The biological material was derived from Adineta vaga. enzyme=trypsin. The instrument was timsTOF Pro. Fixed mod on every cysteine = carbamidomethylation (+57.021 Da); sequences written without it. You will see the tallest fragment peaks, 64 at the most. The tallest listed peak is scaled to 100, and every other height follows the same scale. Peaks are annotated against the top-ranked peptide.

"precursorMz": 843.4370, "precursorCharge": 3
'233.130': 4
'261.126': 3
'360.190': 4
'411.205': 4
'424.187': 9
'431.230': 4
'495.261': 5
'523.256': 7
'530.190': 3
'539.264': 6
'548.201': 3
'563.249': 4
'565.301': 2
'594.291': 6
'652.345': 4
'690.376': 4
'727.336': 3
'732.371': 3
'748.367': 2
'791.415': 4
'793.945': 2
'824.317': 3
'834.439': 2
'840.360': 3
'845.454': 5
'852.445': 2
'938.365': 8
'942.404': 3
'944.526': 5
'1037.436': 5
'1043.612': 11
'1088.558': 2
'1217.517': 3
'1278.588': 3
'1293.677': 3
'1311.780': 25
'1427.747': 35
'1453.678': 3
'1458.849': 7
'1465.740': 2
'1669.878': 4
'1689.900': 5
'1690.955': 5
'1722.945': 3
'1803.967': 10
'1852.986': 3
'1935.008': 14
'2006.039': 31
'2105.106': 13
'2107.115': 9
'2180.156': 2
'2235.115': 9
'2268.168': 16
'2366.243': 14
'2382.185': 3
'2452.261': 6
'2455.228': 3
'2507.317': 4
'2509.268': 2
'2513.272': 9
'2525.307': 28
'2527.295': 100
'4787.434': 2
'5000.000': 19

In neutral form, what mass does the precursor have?
Result 2527.289 Da; calc: (m/z − 1.00728) × 3.

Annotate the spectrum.
a2 = 233.130, b2 = 261.126, int PYV = 360.190, b3 = 424.187, int PYVA = 431.230, a4 = 495.261, b4 = 523.256, b5 = 594.291, y6 = 690.376, b7 = 840.360, b10 = 1217.517, y12 = 1311.780, y13 = 1458.849, y16 = 1803.967, y17 = 1935.008, y18 = 2006.039, y19 = 2105.106, b20 = 2235.115, y20 = 2268.168, b21 = 2382.185

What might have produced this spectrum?
1. YPYVAMDTEFPGIVVRPLGEFK - 99%

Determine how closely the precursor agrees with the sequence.
Since the calculated m/z is 843.4346, the error works out to +2.8 ppm.

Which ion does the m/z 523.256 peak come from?
The peak at m/z 523.256 is assigned to b4, which represents the first 4 residues (YPYV), charge 1+.

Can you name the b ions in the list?
b2, b3, b4, b5, b7, b10, b20 and b21.

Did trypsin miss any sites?
There are none.